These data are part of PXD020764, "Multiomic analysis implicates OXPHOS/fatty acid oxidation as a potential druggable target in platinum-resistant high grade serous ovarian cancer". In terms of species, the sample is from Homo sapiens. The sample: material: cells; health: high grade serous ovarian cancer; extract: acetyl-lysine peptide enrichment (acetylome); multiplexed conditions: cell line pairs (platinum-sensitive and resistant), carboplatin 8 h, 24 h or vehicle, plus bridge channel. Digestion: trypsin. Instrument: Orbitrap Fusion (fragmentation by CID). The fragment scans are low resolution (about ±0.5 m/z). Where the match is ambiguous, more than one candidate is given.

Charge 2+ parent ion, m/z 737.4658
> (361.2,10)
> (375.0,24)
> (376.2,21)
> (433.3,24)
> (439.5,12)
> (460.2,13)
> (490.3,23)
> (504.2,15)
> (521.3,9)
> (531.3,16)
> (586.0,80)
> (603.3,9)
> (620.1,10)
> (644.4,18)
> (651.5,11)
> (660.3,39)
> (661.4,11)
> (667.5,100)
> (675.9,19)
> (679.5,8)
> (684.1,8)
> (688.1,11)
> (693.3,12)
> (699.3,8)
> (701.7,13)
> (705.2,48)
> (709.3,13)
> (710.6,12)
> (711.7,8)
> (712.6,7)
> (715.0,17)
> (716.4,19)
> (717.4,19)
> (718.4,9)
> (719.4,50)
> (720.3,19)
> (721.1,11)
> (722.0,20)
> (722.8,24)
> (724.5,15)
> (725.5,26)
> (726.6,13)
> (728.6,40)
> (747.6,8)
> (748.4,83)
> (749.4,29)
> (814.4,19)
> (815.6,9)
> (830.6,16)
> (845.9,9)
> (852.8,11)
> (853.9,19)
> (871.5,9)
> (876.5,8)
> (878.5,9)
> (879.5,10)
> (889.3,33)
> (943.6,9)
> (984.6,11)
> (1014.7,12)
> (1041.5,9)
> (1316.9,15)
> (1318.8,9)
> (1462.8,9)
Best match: (tmt)-MVALK(ac)GINK(tmt) (prob. 99%)
Precursor error: +1.1 ppm
Backbone bonds with an ion: 8 of 8
Annotation: 376.2 y1 | 490.3 y2 | 603.3 y3 | 660.3 y4 | 830.6 y5 | 943.6 y6 | 1014.7 y7 | 361.2 b1 | 460.2 b2 | 531.3 b3 | 644.4 b4 | 814.4 b5 | 871.5 b6 | 984.6 b7 | 728.6 precursor-H2O 2+ | 661.4 y4 isotope | 815.6 b5 isotope